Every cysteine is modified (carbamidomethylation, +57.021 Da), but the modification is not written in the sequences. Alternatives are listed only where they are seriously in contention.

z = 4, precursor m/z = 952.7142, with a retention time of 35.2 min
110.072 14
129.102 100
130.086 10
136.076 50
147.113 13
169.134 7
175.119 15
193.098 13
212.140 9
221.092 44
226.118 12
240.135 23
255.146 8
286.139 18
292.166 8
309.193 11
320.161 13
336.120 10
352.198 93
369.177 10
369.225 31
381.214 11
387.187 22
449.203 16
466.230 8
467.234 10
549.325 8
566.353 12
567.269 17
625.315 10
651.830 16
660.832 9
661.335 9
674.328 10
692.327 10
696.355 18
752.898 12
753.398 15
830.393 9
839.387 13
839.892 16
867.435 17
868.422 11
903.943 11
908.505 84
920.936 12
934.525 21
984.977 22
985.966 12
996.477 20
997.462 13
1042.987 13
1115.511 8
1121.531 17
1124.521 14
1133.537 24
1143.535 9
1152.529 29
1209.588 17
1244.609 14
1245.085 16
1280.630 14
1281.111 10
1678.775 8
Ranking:
1. YGVEKDKWDKAALGYDYKGETEKHESQRDYAK: 99%
Modified residues: none; Elemental formula: C169H251N45O56; Calculated mass: 3806.8176 Da; Explained intensity: 53%; Cleavages seen: 17 of 31; Organism: Homo sapiens
Annotated peaks:
110.072 immonium H
129.102 y1-H2O+
130.086 y1-NH3+
136.076 immonium Y
147.113 y1+
193.098 a2+
221.092 b2+
286.139 internal GVE
292.166 a3+
320.161 b3+
336.120 internal GYD
381.214 y3+
449.203 b4+
567.269 y9++
625.315 b10++
651.830 b11-H2O++
660.832 b11++
661.335 b11++ iso1
692.327 b6+
696.355 b12++
752.898 b13++
753.398 b13++ iso1
830.393 y14-H2O++
839.387 y14++
839.892 y14++ iso1
867.435 y7+
984.977 y16++
996.477 y8+
1121.531 b9+
1133.537 y9+
1143.535 y19-H2O++
1152.529 y19++
1209.588 b21++

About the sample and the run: Organism(s): Homo sapiens. The sample: material: peripheral blood mononuclear cells; treatment: inflammatory stimulation; extract: nuclear proteins; method: Q Exactive LC-MS/MS. The peptides result from digestion with trypsin. Dissociation method: HCD.